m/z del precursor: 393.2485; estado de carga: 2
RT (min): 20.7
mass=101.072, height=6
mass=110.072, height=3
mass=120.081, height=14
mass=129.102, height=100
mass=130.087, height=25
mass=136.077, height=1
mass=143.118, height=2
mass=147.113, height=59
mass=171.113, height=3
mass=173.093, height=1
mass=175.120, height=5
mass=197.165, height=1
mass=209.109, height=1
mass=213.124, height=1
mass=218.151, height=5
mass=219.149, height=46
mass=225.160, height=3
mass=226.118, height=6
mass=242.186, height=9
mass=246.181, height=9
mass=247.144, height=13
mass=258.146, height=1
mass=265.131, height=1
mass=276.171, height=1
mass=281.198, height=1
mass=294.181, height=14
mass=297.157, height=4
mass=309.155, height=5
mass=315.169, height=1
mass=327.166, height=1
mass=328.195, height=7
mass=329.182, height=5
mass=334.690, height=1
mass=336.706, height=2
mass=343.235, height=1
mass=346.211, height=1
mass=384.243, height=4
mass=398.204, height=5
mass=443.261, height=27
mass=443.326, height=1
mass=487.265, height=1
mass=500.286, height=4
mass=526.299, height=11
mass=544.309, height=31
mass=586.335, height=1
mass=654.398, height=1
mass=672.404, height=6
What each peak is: 101.07 [immonium Q], 129.10 [y1-H2O], 130.09 [y1-NH3], 147.11 [y1], 218.15 [y2], 225.16 [b2-NH3], 226.12 [internal-PQ], 242.19 [b2], 297.16 [internal-PQA], 309.16 [internal-TPQ-H2O], 327.17 [internal-TPQ], 328.20 [y6-NH3++], 329.18 [y3-NH3], 336.71 [y6++], 343.24 [b3], 346.21 [y3], 384.24 [precursor-H2O++], 398.20 [internal-TPQA], 443.26 [y4], 526.30 [y5-H2O], 544.31 [y5], 654.40 [y6-H2O], 672.40 [y6]
Rank 1: LKTPQAK
Match confidence: secure, 99%
Other possibilities: none close
Precursor mass error: +2.2 ppm; Matched intensity: 71%; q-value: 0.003; Protein: ATP synthase mitochondrial F1 complex assembly factor 2 (ATPAF2, Q8N5M1); Protein's organism: Homo sapiens

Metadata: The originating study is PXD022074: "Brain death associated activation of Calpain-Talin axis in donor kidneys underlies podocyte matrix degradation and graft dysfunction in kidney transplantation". Sampled organism(s): Homo sapiens. Sample conditions: run type: fraction series; material: kidney cortex biopsy, pooled; fraction: gel slice 19. The digesting enzyme was trypsin. Data were collected on Q Exactive HF.